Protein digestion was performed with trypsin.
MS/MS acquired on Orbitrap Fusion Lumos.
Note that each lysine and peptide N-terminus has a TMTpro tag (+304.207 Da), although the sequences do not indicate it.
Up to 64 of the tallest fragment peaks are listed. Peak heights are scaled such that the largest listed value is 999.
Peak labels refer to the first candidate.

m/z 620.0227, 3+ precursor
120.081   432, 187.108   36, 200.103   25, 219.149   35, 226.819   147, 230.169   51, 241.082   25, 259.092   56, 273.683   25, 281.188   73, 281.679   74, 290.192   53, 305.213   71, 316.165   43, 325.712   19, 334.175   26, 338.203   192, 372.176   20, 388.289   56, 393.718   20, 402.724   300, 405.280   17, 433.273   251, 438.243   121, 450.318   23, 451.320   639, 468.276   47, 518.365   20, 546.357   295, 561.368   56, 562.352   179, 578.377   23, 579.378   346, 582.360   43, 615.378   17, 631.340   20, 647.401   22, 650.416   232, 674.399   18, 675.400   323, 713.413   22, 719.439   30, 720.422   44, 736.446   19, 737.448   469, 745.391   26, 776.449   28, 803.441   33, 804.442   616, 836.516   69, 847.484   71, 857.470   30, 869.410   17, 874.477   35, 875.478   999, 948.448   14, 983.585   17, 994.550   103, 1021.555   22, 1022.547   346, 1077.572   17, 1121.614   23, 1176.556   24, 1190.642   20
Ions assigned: y1 +K at 451.320, y2 +Q at 579.378, y2++ at 290.192, y3 +A at 650.416, y3++ at 325.712, y4 +S at 737.448, y5 +V at 836.516, y6 +F at 983.585, y9+++ +EEA at 438.243, b1 +Q at 433.273, b2 +L at 546.357, b3 +E at 675.400, b4 +E at 804.442, b5 +A at 875.478, b6 +F at 1022.547, b7 +V at 1121.614, y2-H2O at 561.368, y2-NH3 at 562.352, y2-NH3++ at 281.679, y4-H2O at 719.439, y4-NH3 at 720.422, b5-H2O at 857.470, b8-H2O at 1190.642, a1 at 405.280, a2 at 518.365, a3 at 647.401, a4 at 776.449, a5 at 847.484, a6 at 994.550, VS internal at 187.108, AQ internal at 200.103, EE-H2O internal at 241.082, EE internal at 259.092, FVS-H2O internal at 316.165, FVS internal at 334.175, LEE internal at 372.176, imm(F) at 120.081, cleaved tag at 305.213
Best candidate: QLEEAFVSAQK
ID confidence: very high
Modified residues: only the fixed ones; Share of listed intensity explained: 83%; Backbone bonds with an ion: 10 of 10; Observed mass: 1857.046 Da